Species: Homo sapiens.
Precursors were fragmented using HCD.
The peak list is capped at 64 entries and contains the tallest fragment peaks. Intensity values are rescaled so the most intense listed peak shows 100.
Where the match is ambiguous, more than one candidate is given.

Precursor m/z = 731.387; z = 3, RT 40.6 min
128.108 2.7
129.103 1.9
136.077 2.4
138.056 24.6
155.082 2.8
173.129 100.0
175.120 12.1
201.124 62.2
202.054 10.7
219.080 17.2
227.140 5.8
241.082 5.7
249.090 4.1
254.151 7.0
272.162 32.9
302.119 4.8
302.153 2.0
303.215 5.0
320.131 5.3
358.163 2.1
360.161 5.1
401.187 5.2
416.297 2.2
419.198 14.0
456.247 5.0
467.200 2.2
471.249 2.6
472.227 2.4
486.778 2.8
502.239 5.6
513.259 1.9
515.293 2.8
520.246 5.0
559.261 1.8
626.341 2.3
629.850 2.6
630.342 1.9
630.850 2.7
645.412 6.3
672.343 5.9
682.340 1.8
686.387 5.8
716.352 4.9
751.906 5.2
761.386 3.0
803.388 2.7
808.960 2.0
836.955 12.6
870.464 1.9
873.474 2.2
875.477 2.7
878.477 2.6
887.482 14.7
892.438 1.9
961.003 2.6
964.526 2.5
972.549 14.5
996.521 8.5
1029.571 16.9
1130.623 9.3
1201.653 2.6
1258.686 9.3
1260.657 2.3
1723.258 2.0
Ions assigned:
y1 175.120
y2 303.215
y3 416.297
y5 645.412
y8 972.549
y8 2+ 486.778
y9 1029.571
y9 2+ 515.293
y10 1130.623
y11 1201.653
y12 1258.686
y12 2+ 629.850
y13 2+ 686.387
y14 2+ 751.906
y16 2+ 836.955
y17 2+ 887.482
y18 2+ 961.003
y19 2+ 996.521
b2 201.124
b3 272.162
b4 419.198
b5 520.246
y17-H2O 2+ 878.477
y19-CH4SO 2+ 964.526
b3-H2O 254.151
b4-H2O 401.187
b5-CH4SO 456.247
b5-H2O 502.239
b6-H2O 559.261
b7-H2O 672.343
b8-H2O 803.388
a2 173.129
internal GP 155.082
internal AM(ox) 219.080
internal M(ox)T 249.090
internal AM(ox)T-H2O 302.119
internal GLM 302.153
internal AM(ox)T 320.131
Match: SLAM(ox)TGLMLGATGPTETQIKR
Assignment confidence: confident, 99%
Other possibilities: none in contention
Molecular formula: C92H162N26O31S2
Monoisotopic mass: 2191.1341 Da
Bond coverage: 15 of 20
From protein: Protein Z-dependent protease inhibitor (SERPINA10, Q9UK55)
Protein positions: 106-126
Precursor neutral mass: 2191.139 Da
Order not fixed by the main ion series: S1-L2, G6-L7, P14-E16, T17-Q18